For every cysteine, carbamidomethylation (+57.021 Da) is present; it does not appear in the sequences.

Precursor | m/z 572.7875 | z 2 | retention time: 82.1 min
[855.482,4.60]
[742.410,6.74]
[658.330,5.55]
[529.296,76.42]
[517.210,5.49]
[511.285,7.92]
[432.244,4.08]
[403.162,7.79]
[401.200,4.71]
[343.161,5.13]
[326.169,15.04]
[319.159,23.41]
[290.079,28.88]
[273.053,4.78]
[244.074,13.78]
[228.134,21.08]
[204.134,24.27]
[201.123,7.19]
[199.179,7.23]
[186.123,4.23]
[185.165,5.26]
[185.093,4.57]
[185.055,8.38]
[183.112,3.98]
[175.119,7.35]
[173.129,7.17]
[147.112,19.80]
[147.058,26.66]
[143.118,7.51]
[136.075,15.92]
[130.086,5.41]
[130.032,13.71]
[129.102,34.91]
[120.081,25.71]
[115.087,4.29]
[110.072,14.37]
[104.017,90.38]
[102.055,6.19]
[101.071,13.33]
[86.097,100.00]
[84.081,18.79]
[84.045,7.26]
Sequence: no reliable match

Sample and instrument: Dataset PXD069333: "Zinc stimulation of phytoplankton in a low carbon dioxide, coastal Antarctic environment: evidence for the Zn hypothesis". The sample: organism: marine phytoplankton community (marine metagenome); material: seawater particulate biomass on GFF filter; setting: coastal Antarctic surface ocean, shipboard incubation; treatment: iron + zinc. The protease here was trypsin. Source instrument: Orbitrap Fusion.